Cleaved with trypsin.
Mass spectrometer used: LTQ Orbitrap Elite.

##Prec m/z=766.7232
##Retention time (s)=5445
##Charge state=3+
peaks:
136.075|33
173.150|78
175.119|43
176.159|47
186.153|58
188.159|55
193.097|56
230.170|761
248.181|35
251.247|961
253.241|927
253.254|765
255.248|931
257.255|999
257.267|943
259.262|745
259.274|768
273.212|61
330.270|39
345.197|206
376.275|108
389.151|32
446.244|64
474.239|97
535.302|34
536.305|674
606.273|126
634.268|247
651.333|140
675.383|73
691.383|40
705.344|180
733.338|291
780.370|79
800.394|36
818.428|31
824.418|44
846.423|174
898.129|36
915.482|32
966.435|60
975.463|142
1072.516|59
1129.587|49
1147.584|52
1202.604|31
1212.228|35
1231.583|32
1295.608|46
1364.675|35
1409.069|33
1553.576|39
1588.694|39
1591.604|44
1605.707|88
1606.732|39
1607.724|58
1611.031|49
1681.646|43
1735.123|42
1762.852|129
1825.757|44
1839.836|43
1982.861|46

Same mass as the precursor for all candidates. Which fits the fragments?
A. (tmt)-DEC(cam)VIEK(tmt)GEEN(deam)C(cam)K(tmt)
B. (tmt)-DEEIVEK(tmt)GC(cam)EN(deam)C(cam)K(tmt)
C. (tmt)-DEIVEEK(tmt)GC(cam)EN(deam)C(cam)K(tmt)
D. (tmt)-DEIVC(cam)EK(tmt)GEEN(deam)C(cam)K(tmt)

(A)
Count the b and y ions that match: 13 for A, 8 for B, 8 for C and 11 for D.

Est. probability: 99%
Fragment assignments: 230.170 (intact tag), 536.305 (y2), 733.338 (b4), 634.268 (b3), 345.197 (b1), 705.344 (a4), 846.423 (b5), 975.463 (b6), 651.333 (y3), 1762.852 (b11), 606.273 (a3), 376.275 (y1), 474.239 (b2), 780.370 (y4), 446.244 (a2), 966.435 (y6), 824.418 (b10^2), 389.151 (int EC(cam)V), 818.428 (a5)